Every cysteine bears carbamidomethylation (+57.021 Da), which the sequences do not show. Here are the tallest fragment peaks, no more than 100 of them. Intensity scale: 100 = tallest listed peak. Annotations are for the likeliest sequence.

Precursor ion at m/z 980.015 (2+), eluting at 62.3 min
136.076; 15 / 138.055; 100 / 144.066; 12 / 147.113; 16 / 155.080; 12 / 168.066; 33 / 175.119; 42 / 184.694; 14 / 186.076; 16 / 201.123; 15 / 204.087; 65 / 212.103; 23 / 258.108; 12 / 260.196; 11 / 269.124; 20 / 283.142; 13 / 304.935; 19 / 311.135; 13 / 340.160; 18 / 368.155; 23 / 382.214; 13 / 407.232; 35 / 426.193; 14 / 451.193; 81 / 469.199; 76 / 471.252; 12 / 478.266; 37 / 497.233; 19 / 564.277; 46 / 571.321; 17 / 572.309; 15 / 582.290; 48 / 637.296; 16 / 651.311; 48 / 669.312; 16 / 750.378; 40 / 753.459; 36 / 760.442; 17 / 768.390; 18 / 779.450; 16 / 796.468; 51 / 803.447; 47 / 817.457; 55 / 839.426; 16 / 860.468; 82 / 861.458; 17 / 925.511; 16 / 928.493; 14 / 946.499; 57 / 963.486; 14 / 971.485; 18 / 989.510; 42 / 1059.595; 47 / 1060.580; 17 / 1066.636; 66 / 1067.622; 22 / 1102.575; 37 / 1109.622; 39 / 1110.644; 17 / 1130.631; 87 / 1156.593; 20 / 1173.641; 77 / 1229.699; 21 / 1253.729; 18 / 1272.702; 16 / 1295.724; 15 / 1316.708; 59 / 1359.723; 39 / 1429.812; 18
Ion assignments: y1 +K = 147.113; y2 +I = 260.196; y3 +M[+15.9949] = 407.232; y4 +A = 478.266; y7 +PGK[+43.0058] = 803.447; y8 +G = 860.468; y9 +E = 989.510; y10 +I = 1102.575; y11 +A = 1173.641; y12 +V = 1272.702; y13 +S = 1359.723; b3 +EAG = 258.108; b13 = 1156.593; y8-CH4SO = 796.468; y9-CH4SO = 925.511; y13-CH4SO = 1295.724; b4-H2O = 311.135; b5-H2O = 368.155; b6-H2O = 469.199; b7-H2O = 582.290; b8-H2O = 669.312; b9-H2O = 768.390; b10-H2O = 839.426; prec-NH3++ = 971.485; internal GPG = 212.103
Proposed sequence: EAGAGTLSVAIEGPGK[+43.0058]AM[+15.9949]IK
Estimated probability: 90%
Also possible: none
Chemical formula: C83H143N23O29S | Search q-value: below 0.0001 | Observed mass: 1958.015 Da | Order taken from the database: E1-G3, A4-L7, P14-K16

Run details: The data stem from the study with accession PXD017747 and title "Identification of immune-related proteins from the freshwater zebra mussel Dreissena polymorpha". The sample comes from Dreissena polymorpha. The digest was prepared with trypsin. Data acquired on Q Exactive HF.